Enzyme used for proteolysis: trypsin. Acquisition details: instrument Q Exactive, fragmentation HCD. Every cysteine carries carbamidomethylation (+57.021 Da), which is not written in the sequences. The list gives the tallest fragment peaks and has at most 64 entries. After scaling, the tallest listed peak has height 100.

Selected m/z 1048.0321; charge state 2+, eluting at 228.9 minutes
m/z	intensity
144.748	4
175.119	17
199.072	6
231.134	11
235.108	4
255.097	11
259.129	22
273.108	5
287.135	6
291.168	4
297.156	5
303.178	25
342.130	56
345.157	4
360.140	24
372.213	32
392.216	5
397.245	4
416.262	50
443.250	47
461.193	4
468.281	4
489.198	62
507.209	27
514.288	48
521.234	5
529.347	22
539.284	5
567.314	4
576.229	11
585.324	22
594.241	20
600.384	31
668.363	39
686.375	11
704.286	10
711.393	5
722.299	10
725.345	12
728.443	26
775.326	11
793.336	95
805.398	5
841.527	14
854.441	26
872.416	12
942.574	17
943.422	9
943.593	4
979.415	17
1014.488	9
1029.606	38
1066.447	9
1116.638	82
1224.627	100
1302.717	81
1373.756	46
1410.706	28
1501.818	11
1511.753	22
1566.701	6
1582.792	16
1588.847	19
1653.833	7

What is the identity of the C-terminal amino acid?
The residue is arginine (R).

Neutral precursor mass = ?
Neutral mass: 2094.050 Da; formula: (m/z − 1.00728) × 2.

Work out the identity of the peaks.
175.119 = y1; 235.108 = SF internal; 255.097 = b2-H2O; 273.108 = b2; 287.135 = SQA internal; 303.178 = y2; 342.130 = b3-H2O; 345.157 = AWS internal; 360.140 = b3; 416.262 = y3; 489.198 = b4-H2O; 507.209 = b4; 529.347 = y4; 576.229 = b5-H2O; 594.241 = b5; 600.384 = y5; 704.286 = b6-H2O; 722.299 = b6; 728.443 = y6; 775.326 = b7-H2O; 793.336 = b7; 841.527 = y7; 942.574 = y8; 979.415 = b8; 1029.606 = y9; 1066.447 = b9; 1116.638 = y10; 1302.717 = y11; 1373.756 = y12; 1501.818 = y13; 1566.701 = b14; 1588.847 = y14

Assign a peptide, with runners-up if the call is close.
- [Acetyl]-TESFSQAWSSTLQALLQR | 0.99

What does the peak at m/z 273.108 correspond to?
m/z 273.108, ion b2, the first 2 residues (TE), charge 1+.

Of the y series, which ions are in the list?
y1, y2, y3, y4, y5, y6, y7, y8, y9, y10, y11, y12, y13 and y14.